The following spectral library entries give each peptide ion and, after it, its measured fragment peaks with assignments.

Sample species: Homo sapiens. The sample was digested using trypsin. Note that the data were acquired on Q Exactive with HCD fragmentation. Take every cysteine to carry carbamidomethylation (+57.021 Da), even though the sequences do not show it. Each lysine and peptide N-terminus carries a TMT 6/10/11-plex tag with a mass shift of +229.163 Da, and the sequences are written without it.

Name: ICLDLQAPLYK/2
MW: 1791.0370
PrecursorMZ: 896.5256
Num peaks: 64
101.071 38 imm. Q
110.072 268
120.081 151
133.043 47 imm. C(cam)
136.076 75 imm. Y
138.055 123
159.092 43
168.066 54
173.150 48
175.119 115
175.156 46
176.160 58
186.153 34
188.160 85
204.086 62
230.170 999 intact tag
248.181 227
301.245 82
315.260 185 a1
329.239 105
343.255 399 b1
371.155 59
376.276 320 y1
400.278 34
414.330 60
430.287 50
442.323 249
473.331 72
503.290 253 b2
504.286 47
513.362 62
517.320 42
529.357 133
539.342 103 y2
584.400 58
671.429 38
687.444 60
691.916 115
713.463 34
728.495 54
731.394 271 b4
749.477 282 y4
799.497 45
820.517 97 y5
844.481 82 b5
861.505 34
863.488 48
870.530 73
871.518 52
887.997 34
912.515 39
941.572 71
944.546 42 a6
948.572 38 y6
962.520 43
972.542 177 b6
1043.576 136 b7
1054.635 36
1242.765 52
1289.701 49
1463.753 66
1633.900 68
1634.881 86
1637.887 73
Confidence: 99%

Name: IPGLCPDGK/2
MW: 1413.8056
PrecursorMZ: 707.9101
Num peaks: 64
110.072 47
119.177 22
133.043 25 imm. C(cam)
136.075 21
155.081 84 int(PG)
173.150 73
175.119 25
175.156 31
186.153 45
188.159 30
229.167 41
230.170 999 intact tag
248.180 17
268.165 64 int(PGL)
288.203 48
298.673 18
312.670 23
315.259 442 a1
337.187 36
342.252 18
343.254 453 b1
376.276 87 y1
400.201 51
403.207 18 y5^2
428.197 80 int(PGLC)
432.295 17
433.297 429 y2
458.274 19
473.330 20
487.273 23
490.262 17
497.329 25 b3
505.314 16
536.787 62 y8^2
548.325 42 y3
550.342 19
582.419 23 a4
610.412 28 b4
624.334 24
640.275 60 int(PGLCPD)
644.381 18
645.377 372 y4
647.393 49
676.383 36
677.384 80
770.446 28 b5
805.407 106 y5
843.401 19
916.450 20
917.441 32
918.463 65
975.512 55 y7
976.527 27
982.524 43 b7
1054.555 26 y8-18
1071.562 26
1072.568 475 y8
1185.648 20
1196.630 21
1256.655 20
1257.674 27
1258.683 50
1259.694 52
1260.702 60
Confidence: 99%

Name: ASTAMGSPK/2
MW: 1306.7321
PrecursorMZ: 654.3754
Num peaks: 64
155.126 24
159.133 19
163.593 21
163.656 22
173.150 24
175.157 23
186.153 26
188.160 88
229.167 23
230.171 999 intact tag
273.214 148 a1
301.208 216 b1
313.244 23
316.203 24
318.214 23
319.209 30
359.213 26
360.245 28 a2
376.278 159 y1
388.240 158 b2
400.819 18
418.072 19
423.986 27
461.295 93 a3
471.277 17 b3-18
472.326 28
473.330 604 y2
489.288 180 b3
532.326 53
542.314 19 b4-18
560.322 260 b4
561.334 32
615.413 22
617.385 256 y4
622.885 23
623.375 20
629.405 29
632.356 31
639.365 25
645.361 66 precursor-18^2
663.370 24 a5
691.365 181 b5
703.415 104
716.468 30
748.403 284
801.984 21
807.425 125 a7
817.403 27 b7-18
819.467 117 y6
820.456 29
835.420 303 b7
866.026 19
901.544 72
902.058 191
920.493 70
950.471 29
989.536 22 y8-18
1007.539 154 y8
1078.561 83
1132.597 26
1133.595 49
1149.604 85
1150.617 358
1153.622 260
Confidence: 99%

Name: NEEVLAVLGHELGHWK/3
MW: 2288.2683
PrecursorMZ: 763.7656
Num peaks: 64
102.055 49 imm. E
110.072 999 imm. H
120.081 229
136.076 104
156.077 73
159.092 112 imm. W
167.093 148 int(GH-28)
175.119 89
195.089 107 int(GH)
213.102 51
230.171 391 intact tag
248.182 115
267.110 74 int(HE)
308.173 73 int(LGH)
324.130 77 int(GHE)
343.256 77
344.216 50 b1
350.212 60 y3^2
376.277 636 y1
407.730 93
437.216 68 int(LGHE)
443.251 89
473.257 58 b2
473.330 47
489.361 92
545.316 88
562.357 548 y2
568.317 70 y7^2
590.411 72
596.825 52 y8^2
602.300 210 b3
612.321 49
632.371 79
646.365 83 b10^2
653.372 46 y9^2
696.893 55
698.857 104
699.426 177
701.368 371 b4
706.362 75
710.888 177 b11^2
756.438 367 y4
759.462 114
767.414 75
775.456 62
795.939 41 b13^2
796.441 47 b5-18
814.453 350 b5
843.444 42
850.492 57
869.523 292 y5
872.548 66
885.491 601 b6
957.550 56
967.520 43
984.561 382 b7
998.574 120 y6
1085.576 41
1086.572 47
1097.648 140 b8
1135.629 42 y7
1154.666 257 b9
1192.649 92 y8
1305.733 46 y9
Confidence: 99%

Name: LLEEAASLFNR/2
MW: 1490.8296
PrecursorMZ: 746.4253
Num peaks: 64
102.056 102 imm. E
110.072 529
112.087 45 imm. R-17
119.049 88
120.081 596 imm. F
136.076 999
143.118 86
158.093 122 y1-17
175.120 362 y1
201.125 88
212.103 48
230.171 968 intact tag
248.181 202
263.105 119
298.141 45
301.207 171
315.260 170 a1
343.256 298 b1
361.211 80
376.276 460
434.219 106
456.340 106 b2
485.763 84
505.320 99
513.334 100
515.300 50
563.260 93
585.381 150 b3
612.357 471
642.375 48
676.341 136
699.415 45
714.419 130 b4
738.410 44
755.457 45
759.422 93
778.427 118 y7
785.455 105 b5
789.421 91
816.447 624
833.458 106
856.492 104 b6
876.463 175
907.458 106 y8
925.516 116 b7-18
943.529 198 b7
951.511 49
979.515 239
980.504 113
991.484 163
1036.498 121 y9
1104.554 104
1135.585 94
1149.593 186 y10
1161.601 221
1162.581 124
1262.666 87
1317.686 105
1333.688 44
1334.720 179
1335.712 223
1336.722 250
1337.723 284
1338.702 107
Confidence: 99%